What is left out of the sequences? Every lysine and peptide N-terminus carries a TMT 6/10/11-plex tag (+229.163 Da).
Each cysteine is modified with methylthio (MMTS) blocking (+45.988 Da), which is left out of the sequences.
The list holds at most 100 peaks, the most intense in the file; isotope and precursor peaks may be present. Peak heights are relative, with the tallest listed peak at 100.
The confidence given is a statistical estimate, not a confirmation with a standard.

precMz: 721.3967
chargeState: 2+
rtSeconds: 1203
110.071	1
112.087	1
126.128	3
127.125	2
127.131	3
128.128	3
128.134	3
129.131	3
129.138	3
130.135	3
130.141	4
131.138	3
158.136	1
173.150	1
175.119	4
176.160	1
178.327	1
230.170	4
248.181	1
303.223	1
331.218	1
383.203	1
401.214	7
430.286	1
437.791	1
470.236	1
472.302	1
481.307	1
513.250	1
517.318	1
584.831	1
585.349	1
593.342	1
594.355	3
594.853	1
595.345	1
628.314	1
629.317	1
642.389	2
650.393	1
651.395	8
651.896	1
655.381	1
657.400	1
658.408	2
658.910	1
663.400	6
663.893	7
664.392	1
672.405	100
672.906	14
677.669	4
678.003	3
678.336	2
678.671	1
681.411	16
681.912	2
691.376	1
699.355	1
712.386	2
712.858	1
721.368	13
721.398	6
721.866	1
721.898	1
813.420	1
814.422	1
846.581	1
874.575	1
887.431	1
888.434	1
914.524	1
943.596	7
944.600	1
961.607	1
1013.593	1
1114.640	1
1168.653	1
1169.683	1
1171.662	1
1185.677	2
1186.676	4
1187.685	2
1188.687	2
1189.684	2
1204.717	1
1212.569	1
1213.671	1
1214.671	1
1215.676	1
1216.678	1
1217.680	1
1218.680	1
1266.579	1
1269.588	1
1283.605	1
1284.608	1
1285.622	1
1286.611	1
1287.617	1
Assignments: 175.12 y1 +R, 401.21 y3 +PE, 331.22 b1 +T, 430.29 b2 +V, 517.32 b3 +S, 874.58 b4 +K, 437.79 b4++, 383.20 y3-H2O, 470.24 y4-H3PO4, 914.52 y6-H3PO4, 1013.59 y7-H3PO4, 943.60 b5-H3PO4, 472.30 b5-H3PO4++, 1169.68 b7-H3PO4, 585.35 b7-H3PO4++, 303.22 a1, 846.58 a4, 672.41 precursor-H3PO4++, 712.39 precursor-H2O++, 721.40 precursor++, 112.09 immonium R-NH3, 230.17 cleaved tag, 126.13 reporter ion, 127.13 reporter ion, 127.13 reporter ion, 128.13 reporter ion, 128.13 reporter ion, 129.13 reporter ion, 129.14 reporter ion, 130.14 reporter ion, 130.14 reporter ion, 131.14 reporter ion, 672.91 precursor-H3PO4++ isotope, 721.90 precursor++ isotope, 944.60 b5-H3PO4 isotope
Suggested sequence: TVSKS[Phospho]PER
Reliability: 80%
Not ruled out: TVS[Phospho]KSPER (10%)
Too few site-determining ions to place the modification firmly.
Protein's organism: Mus musculus

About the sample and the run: The sample was taken from Mus musculus. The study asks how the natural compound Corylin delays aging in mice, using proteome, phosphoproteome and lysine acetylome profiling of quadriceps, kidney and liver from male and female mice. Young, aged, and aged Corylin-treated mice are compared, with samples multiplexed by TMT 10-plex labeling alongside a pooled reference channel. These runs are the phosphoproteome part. Experimental condition: strain: C57BL/6J; material: quadriceps muscle; extract: TiO2 phosphopeptide enrichment (acetyl-lysine flow-through); sex: male; mixed groups: young, aged, aged + Corylin, pooled reference. Protease: trypsin. Spectrometer: Orbitrap Fusion Lumos.